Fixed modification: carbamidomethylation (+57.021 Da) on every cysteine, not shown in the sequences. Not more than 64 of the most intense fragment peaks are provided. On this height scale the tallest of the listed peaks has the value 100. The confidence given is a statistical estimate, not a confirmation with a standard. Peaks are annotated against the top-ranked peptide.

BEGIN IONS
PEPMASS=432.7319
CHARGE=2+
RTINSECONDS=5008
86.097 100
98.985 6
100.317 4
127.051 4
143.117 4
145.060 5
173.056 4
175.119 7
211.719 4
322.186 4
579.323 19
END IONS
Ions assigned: 175.119 [y1] | 322.186 [y2] | 579.323 [y5] | 173.056 [b2] | 145.060 [a2] | 86.097 [immonium L/I]
Plausible peptides: {"DGLGSLFR": "99%"}
Backbone bonds with an ion: 4 of 7 | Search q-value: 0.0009 | Precursor neutral mass: 863.449 Da

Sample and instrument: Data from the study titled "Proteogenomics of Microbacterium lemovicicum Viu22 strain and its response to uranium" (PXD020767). Organism of origin: Microbacterium sp. LEw-1055. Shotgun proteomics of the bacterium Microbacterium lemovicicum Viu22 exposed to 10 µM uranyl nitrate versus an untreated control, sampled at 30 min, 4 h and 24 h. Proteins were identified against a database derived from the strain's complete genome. The protease used was trypsin. The measurements were made on Q Exactive HF.